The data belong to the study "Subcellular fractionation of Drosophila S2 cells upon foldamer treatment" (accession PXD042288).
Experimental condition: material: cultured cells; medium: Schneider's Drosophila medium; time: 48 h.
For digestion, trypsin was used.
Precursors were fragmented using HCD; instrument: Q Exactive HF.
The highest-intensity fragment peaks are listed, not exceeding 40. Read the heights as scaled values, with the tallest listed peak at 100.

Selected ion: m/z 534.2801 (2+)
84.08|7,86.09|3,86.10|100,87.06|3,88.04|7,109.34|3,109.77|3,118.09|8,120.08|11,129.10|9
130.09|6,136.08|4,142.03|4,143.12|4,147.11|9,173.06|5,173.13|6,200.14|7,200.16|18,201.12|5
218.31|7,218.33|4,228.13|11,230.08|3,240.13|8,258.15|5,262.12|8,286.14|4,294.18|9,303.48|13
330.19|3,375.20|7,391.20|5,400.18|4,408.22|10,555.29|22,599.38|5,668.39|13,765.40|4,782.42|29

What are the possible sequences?
  DGINIFNFK (99%)

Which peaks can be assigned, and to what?
y1 = 147.11 | y2 = 294.18 | y3 = 408.22 | y4 = 555.29 | y5 = 668.39 | y6 = 782.42 | b2 = 173.06 | b3 = 286.14 | b4 = 400.18 | y1-H2O = 129.10 | y1-NH3 = 130.09 | y3-NH3 = 391.20 | y6-NH3 = 765.40 | a1 = 88.04 | a3 = 258.15 | internal-IN-CO = 200.14 | internal-IN = 228.13 | internal-FN = 262.12 | internal-NIF = 375.20 | imm. K-NH3 = 84.08 | imm. L/I = 86.10 | imm. N = 87.06 | imm. F = 120.08

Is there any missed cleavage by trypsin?
There are none.

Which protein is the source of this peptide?
Uncharacterized protein, isoform C (BEST:GM10035, Q7PLP5), residues 1029 to 1037; it is shared, with other genes numbering 4.

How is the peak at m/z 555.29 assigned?
The peak at m/z 555.29 is the ion y4, which here means the last 4 residues (FNFK), charge 1+.

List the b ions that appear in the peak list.
b2, b3 and b4.